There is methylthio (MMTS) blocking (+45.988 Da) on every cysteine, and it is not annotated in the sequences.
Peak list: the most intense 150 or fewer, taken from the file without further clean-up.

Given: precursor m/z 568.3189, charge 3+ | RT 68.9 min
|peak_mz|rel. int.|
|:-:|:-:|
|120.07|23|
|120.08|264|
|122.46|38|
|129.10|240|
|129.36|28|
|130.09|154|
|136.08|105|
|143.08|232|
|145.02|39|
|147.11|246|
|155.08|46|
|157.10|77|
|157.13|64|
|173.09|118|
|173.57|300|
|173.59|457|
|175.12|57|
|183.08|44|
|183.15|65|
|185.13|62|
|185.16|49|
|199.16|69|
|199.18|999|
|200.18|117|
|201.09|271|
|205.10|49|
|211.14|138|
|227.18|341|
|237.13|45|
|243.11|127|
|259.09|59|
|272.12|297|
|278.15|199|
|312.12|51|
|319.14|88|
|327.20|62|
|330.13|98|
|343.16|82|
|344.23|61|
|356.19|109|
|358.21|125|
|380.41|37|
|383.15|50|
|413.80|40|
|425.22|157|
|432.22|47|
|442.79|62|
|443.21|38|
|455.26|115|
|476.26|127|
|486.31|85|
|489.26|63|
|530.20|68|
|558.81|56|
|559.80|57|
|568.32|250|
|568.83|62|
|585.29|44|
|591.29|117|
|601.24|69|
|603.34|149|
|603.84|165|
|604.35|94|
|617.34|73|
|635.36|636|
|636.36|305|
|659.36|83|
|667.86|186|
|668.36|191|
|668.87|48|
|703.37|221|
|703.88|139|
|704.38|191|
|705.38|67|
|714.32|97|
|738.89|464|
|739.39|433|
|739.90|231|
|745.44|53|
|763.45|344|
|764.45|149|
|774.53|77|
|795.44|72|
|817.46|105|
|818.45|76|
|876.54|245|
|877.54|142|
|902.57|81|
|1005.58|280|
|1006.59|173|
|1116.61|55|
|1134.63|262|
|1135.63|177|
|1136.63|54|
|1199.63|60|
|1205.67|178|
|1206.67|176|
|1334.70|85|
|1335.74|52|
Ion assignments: 120.08 imm. F | 129.10 y1-H2O | 130.09 y1-NH3 | 143.08 int(AA) | 147.11 y1 | 157.13 int(LA-CO) | 173.09 int(AE-CO) | 183.08 int(AE-H2O) | 183.15 int(PL-CO) | 185.13 int(LA) | 199.18 a2 | 200.18 a2 isotope | 201.09 int(AE) | 211.14 int(PL) | 227.18 b2 | 259.09 int(EE) | 272.12 int(AAE) | 278.15 y2 | 312.12 int(EAE-H2O) | 330.13 int(EAE) | 343.16 int(AAEA) | 358.21 int(PLF) | 425.22 y3 | 486.31 int(KPLF) | 489.26 int(PLFM) | 558.81 y9-H2O++ | 568.32 prec+++ | 603.34 y10++ | 603.84 y10++ isotope | 635.36 y5 | 636.36 y5 isotope | 667.86 y11++ | 668.36 y11++ isotope | 703.37 y12++ | 703.88 y12++ isotope | 704.38 y12++ 2nd isotope | 738.89 y13++ | 739.39 y13++ isotope | 739.90 y13++ 2nd isotope | 763.45 y6 | 764.45 y6 isotope | 795.44 y14++ | 876.54 y7 | 877.54 y7 isotope | 1005.58 y8 | 1006.59 y8 isotope | 1116.61 y9-H2O | 1134.63 y9 | 1135.63 y9 isotope | 1136.63 y9 2nd isotope | 1205.67 y10 | 1206.67 y10 isotope | 1334.70 y11
Likeliest peptide: LLAAEAEELKPLFMK, very high, 99%
Chemical formula: C79H131N17O22S | Share of listed intensity explained: 74% | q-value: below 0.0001 | Source protein: Sterol O-acyltransferase 1 (Soat1, Q61263) | Residues: 43-57 | Protein's organism: Mus musculus | Order taken from the database: P11-L12

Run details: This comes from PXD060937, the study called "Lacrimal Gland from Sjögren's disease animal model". This sample is of Mus musculus origin. Sample details: material: lacrimal gland; strain: NOR/LtJ (NOD-derived); health: Sjögren's disease model (dry eye); time: 38 weeks of age; extract: urea lysate, S-Trap tryptic digest. The digestion used trypsin. Fragment spectra were generated by HCD and measured on Orbitrap Fusion ETD.